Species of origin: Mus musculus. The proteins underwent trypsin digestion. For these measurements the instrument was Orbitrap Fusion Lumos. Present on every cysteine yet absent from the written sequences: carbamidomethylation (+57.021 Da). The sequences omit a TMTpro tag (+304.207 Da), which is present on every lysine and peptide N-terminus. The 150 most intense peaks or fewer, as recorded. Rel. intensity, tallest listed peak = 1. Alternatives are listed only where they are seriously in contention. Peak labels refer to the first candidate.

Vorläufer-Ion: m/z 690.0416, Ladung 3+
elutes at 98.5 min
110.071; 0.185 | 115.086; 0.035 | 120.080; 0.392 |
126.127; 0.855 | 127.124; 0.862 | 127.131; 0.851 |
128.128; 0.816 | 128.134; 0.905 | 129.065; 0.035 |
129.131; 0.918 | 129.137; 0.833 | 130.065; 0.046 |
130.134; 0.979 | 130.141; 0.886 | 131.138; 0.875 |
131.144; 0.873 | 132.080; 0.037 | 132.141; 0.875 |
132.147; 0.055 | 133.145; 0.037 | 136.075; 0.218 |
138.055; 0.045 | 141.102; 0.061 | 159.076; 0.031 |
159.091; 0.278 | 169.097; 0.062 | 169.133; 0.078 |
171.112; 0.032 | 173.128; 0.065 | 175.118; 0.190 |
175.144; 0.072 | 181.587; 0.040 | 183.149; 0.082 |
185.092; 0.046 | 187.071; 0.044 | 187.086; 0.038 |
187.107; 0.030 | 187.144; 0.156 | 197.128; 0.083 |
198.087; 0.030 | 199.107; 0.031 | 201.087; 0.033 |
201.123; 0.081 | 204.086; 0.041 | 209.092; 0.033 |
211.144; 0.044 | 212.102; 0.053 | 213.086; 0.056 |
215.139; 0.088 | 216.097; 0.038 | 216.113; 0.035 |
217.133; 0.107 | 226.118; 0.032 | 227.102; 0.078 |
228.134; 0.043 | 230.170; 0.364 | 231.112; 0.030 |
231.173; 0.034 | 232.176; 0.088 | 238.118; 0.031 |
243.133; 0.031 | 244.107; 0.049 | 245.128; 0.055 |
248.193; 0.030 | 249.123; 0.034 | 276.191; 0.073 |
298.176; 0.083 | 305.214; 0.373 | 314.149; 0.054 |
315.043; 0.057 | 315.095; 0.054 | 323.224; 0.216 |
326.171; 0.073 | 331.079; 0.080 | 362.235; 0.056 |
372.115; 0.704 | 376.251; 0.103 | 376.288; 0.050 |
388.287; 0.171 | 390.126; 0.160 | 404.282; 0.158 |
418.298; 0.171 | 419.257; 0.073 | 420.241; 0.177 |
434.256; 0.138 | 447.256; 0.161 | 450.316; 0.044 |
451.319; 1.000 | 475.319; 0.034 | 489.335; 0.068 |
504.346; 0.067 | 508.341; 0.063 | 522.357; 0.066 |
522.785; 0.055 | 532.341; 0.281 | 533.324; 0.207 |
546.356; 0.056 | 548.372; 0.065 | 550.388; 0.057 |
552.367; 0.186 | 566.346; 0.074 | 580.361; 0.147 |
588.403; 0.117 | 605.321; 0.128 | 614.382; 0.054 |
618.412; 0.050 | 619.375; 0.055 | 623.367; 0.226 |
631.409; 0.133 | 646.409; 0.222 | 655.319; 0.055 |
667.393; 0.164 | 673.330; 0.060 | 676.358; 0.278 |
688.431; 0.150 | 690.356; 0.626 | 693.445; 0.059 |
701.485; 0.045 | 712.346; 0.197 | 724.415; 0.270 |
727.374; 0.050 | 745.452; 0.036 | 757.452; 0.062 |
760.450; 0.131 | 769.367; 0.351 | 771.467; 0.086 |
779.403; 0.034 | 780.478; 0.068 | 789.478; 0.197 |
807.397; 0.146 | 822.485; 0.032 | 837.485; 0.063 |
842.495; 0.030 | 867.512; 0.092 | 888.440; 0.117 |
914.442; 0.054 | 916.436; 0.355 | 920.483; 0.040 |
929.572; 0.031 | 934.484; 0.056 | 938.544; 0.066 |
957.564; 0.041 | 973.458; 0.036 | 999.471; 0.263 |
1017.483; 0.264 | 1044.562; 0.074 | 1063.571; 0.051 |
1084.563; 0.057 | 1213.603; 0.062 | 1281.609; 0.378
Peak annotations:
451.319 → y1 +K
566.346 → y2 +D
623.367 → y3 +G
724.415 → y4 +T
419.257 → y5++ +I
938.544 → y6 +T
434.256 → b1 +E
712.346 → b3 +YD
769.367 → b4 +G
916.436 → b5 +F
1017.483 → b6 +T
999.471 → b6-H2O
1213.603 → b8-H2O
888.440 → a5
120.080 → imm(F)
136.075 → imm(Y)
305.214 → tag ion
126.127 → reporter ion
127.124 → reporter ion
127.131 → reporter ion
128.128 → reporter ion
128.134 → reporter ion
129.131 → reporter ion
129.137 → reporter ion
130.134 → reporter ion
130.141 → reporter ion
131.138 → reporter ion
131.144 → reporter ion
132.141 → reporter ion
132.147 → reporter ion
133.145 → reporter ion
Leading candidate: EYDGFTITITGDK 99%
Modifications: only the fixed ones | Calculated monoisotopic mass: 2067.1021 Da | Matched intensity: 57% | Protein: Tetratricopeptide repeat domain 13 (Ttc13, A0A1L1SSC7) | Taxon: Mus musculus | Observed mass: 2067.103 Da